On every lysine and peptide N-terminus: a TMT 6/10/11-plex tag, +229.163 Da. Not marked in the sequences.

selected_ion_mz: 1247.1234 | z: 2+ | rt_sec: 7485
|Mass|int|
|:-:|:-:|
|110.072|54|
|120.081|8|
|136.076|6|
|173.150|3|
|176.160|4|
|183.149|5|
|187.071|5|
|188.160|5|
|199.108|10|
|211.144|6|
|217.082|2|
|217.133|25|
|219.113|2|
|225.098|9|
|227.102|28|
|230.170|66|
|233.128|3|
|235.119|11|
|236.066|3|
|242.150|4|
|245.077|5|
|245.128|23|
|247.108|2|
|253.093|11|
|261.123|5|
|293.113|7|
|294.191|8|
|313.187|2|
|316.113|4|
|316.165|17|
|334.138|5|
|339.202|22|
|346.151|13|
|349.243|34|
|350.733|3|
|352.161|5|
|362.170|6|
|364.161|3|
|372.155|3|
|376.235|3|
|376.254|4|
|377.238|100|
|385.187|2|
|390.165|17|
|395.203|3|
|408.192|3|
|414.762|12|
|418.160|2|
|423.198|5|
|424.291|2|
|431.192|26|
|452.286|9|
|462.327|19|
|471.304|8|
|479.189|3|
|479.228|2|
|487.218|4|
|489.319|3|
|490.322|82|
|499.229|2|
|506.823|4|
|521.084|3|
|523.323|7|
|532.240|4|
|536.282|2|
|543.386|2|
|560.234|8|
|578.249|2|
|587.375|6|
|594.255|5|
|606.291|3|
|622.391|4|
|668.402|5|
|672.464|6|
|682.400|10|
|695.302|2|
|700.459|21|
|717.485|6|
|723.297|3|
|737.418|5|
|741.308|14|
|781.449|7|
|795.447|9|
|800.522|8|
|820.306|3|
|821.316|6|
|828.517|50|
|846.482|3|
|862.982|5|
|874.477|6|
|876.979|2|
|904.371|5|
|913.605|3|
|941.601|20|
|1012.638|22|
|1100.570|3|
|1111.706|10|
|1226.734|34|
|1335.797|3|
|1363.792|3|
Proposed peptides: {"FLPLQIAVDHPEYPFADEY": "99%"}
Calculated mass: 2492.2467 Da; Precursor mass error: -5.8 ppm; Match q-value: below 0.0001; Taxon: Equus caballus; Measured neutral mass: 2492.232 Da; Stretches of unproven order: P11-E12, P14-Y19
Explained peaks: immonium H = 110.07; immonium F = 120.08; immonium Y = 136.08; internal LP-CO = 183.15; internal AD = 187.07; internal PE-CO = 199.11; internal LP = 211.14; internal DE-CO = 217.08; internal PF-CO = 217.13; internal FA = 219.11; internal DH-CO = 225.10; internal PE = 227.10; tag ion = 230.17; internal YP-CO = 233.13; internal HP = 235.12; internal LQ = 242.15; internal DE = 245.08; internal PF = 245.13; internal DH = 253.09; internal YP = 261.12; y2-H2O = 293.11; internal QIA = 313.19; internal ADE = 316.11; internal PFA = 316.17; internal FAD = 334.14; internal PLQ = 339.20; internal HPE-H2O = 346.15; a1 = 349.24; internal VDH = 352.16; internal HPE = 364.16; internal PEY-H2O = 372.16; b1 = 377.24; internal PEY = 390.17; internal YPF = 408.19; internal AVDH = 423.20; internal PFAD = 431.19; internal LPLQ = 452.29; a2 = 462.33; internal DHPE = 479.19; internal YPFA = 479.23; internal PEYP = 487.22; b2 = 490.32; internal PLQIA = 523.32; internal PFADE = 560.23; b3 = 587.38; internal PLQIAV = 622.39; a4 = 672.46; b10^2 = 682.40; b4 = 700.46; y6-H2O = 723.30; y6 = 741.31; b12^2 = 795.45; a5 = 800.52; b5 = 828.52; b13^2 = 876.98; y7 = 904.37; a6 = 913.61; b6 = 941.60; b7 = 1012.64; b8 = 1111.71; b9 = 1226.73; a10 = 1335.80; b10 = 1363.79

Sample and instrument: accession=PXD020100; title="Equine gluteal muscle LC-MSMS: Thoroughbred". The biological material was derived from Equus caballus. The study asks which muscle proteins and pathways underlie susceptibility to recurrent exertional rhabdomyolysis in Thoroughbred racehorses. Gluteus medius biopsies from race-trained mares taken after exercise were compared between healthy controls and RER-susceptible horses (between episodes) by TMT-labelled quantitative proteomics; dantrolene-treated susceptible horses were studied by RNA-seq. The single deposited run is a merged TMT11 multiplex containing all samples. Sample details: strain: Thoroughbred; material: gluteus medius muscle; mixed groups: 5 RER-susceptible and 5 control horses in one TMT11 multiplex. Proteolysis: trypsin. Acquisition was done on Q Exactive HF.